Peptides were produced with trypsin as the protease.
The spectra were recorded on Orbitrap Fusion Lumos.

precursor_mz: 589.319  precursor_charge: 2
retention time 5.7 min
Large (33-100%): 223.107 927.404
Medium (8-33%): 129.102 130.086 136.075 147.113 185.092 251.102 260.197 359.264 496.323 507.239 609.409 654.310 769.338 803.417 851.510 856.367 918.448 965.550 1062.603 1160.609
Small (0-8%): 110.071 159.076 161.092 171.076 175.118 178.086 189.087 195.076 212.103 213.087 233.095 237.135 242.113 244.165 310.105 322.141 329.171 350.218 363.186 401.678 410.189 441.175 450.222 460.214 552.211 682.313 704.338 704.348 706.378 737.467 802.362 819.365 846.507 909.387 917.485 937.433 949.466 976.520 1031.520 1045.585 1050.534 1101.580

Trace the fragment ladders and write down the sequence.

Given a precursor m/z of 589.319 and a charge of 2+, the neutral mass equals 1176.623 Da.

y ladder, read from the C-terminal end, beginning with water plus a proton (19.018):
y1 147.113: +128.095 = K
y2 260.197: +113.084 = L/I
y3 359.264: +99.067 = V
y4 496.323: +137.059 = H
y5 609.409: +113.086 = L/I
y6 737.467: +128.058 = Q
y7 851.510: +114.043 = N
y8 965.550: +114.040 = N
y9 1062.603: +97.053 = P
Gap from the last y ion to MH+: 115.03 = D

b ions in order from the N-terminus, measured from a proton (1.007):
b2 213.087: +212.080 = a gap that could be D + P
b4 441.175: +228.088 = a gap that could be M + P, or N + N
b6 682.313: +241.138 = a gap that could be L/I + Q
b7 819.365: +137.052 = H
b8 918.448: +99.083 = V
b9 1031.520: +113.072 = L/I
The last b ion falls 128.10 short of MH+ minus water, which corresponds to K

Match: DPNNQLHVIK, calculated mass 1176.625 Da. Note that the steps do not separate L from I.

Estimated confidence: 0.99
Fragment matches: 1062.603 y9, 129.102 y1-H2O, 147.113 y1, 965.550 y8, 851.510 y7, 260.197 y2, 185.092 a2, 496.323 y4, 918.448 b8, 130.086 y1-NH3, 359.264 y3, 609.409 y5, 737.467 y6, 1045.585 y9-NH3, 819.365 b7, 213.087 b2, 350.218 int(LHV), 682.313 b6, 110.071 immonium H, 401.678 b7-NH3^2, 704.348 int(PNNQLH), 410.189 b7^2, 310.105 b3-NH3, 1031.520 b9, 441.175 b4, 552.211 b5-NH3, 195.076 b2-H2O